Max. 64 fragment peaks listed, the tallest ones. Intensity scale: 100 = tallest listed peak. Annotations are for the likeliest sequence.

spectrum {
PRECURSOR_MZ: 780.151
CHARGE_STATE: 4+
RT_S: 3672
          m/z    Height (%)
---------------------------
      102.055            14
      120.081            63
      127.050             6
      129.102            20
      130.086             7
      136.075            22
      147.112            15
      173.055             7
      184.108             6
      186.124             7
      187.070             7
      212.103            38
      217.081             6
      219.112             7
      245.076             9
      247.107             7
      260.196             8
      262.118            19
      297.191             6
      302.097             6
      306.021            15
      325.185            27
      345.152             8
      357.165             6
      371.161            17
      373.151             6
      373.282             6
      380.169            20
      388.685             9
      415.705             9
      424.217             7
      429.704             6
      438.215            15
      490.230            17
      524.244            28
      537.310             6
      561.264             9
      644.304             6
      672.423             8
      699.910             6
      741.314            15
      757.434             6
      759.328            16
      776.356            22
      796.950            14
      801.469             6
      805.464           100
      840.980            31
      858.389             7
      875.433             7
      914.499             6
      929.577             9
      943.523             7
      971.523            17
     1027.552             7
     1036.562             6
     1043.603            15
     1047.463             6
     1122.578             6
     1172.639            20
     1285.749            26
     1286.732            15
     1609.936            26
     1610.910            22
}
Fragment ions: 102.055 imm E | 120.081 imm F | 129.102 y1-H2O | 130.086 y1-NH3 | 136.075 imm Y | 147.112 y1 | 173.055 internal GD | 184.108 internal PN-CO | 186.124 internal GK | 187.070 internal DA | 212.103 internal PN | 217.081 internal DE-CO | 219.112 a2 | 245.076 internal DE | 247.107 b2 | 260.196 y2 | 262.118 internal GGF | 302.097 internal GDE | 325.185 internal PNI | 373.282 y3 | 380.169 b7-NH3²⁺ | 388.685 b7²⁺ | 429.704 b8-NH3²⁺ | 438.215 b8²⁺ | 490.230 b4 | 524.244 b10²⁺ | 537.310 y14³⁺ | 561.264 b5 | 644.304 b6-H2O | 672.423 y6 | 699.910 y12²⁺ | 759.328 b7-NH3 | 776.356 b7 | 796.950 y14-NH3²⁺ | 801.469 y7 | 805.464 y14²⁺ | 840.980 y15²⁺ | 858.389 b8-NH3 | 875.433 b8 | 914.499 y16²⁺ | 929.577 y8 | 971.523 y18²⁺ | 1027.552 y19-NH3²⁺ | 1043.603 y9 | 1047.463 b10 | 1172.639 y10 | 1285.749 y11 | 1609.936 y14
Proposed sequence: [Delta:H(2)C(2)]-YGKDATNVGDEGGFAPNILENKEGLELLK [0.80]

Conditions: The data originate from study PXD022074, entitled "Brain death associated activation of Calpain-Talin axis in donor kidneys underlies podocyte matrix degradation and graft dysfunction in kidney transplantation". Species: Homo sapiens. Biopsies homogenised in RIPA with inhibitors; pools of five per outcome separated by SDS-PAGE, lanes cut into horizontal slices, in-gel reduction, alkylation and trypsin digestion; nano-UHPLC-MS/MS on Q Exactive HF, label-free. Experimental condition: run type: fraction series; material: kidney cortex biopsy, pooled; fraction: gel slice 14. Proteolysis was carried out with trypsin. The peptides were measured on Q Exactive HF.